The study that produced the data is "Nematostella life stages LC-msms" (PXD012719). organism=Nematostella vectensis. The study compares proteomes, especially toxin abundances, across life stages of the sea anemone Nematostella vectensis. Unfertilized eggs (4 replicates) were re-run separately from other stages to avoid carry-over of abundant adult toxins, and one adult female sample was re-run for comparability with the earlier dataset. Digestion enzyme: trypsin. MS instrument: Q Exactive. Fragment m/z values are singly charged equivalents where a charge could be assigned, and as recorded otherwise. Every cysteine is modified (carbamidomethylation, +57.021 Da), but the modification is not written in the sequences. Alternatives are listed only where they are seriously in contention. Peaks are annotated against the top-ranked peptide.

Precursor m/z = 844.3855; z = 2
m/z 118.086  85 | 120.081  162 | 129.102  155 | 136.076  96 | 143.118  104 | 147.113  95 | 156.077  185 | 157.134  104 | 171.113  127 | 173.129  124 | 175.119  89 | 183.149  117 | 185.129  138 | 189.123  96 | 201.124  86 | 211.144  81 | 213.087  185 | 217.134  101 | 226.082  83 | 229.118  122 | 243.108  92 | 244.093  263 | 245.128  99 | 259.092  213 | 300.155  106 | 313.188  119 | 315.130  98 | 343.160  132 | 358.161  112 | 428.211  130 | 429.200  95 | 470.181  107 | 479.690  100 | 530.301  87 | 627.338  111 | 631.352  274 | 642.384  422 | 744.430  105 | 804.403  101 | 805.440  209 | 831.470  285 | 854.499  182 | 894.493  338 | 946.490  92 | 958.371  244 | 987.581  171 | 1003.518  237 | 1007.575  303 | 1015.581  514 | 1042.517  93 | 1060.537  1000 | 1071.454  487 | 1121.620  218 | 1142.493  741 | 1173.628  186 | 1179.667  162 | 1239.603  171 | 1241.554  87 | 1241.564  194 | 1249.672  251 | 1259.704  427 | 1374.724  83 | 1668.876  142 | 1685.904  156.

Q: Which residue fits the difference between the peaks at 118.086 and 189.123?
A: The residue mass of alanine (A) is 71.037, which matches the gap of 71.037.

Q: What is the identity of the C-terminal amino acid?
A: Valine [V].

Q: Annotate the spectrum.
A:
| m/z | ion |
|---|---|
| 118.09 | y1 |
| 189.12 | y2 |
| 470.18 | b4 |
| 958.37 | b8 |
| 479.69 | b8^2+ |
| 1071.45 | b9 |
| 1142.49 | b10 |
| 1241.56 | b11 |
| 171.11 | y2-18 |
| 300.16 | y3-18 |
| 429.20 | y4-18 |
| 358.16 | internal DEI |
| 120.08 | F immonium |

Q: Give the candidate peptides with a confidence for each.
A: HSMNPFDEIAVEEAV
Reliability: 99%

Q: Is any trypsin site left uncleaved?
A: No, none.

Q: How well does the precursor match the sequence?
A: Compared with the calculated m/z (844.3852), the error amounts to +0.3 ppm.

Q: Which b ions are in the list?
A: b4, b8, b9, b10 and b11.

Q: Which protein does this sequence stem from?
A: Electron transfer flavoprotein subunit beta (NEMVEDRAFT_v1g192806, A7SRQ1), residues 36 to 50.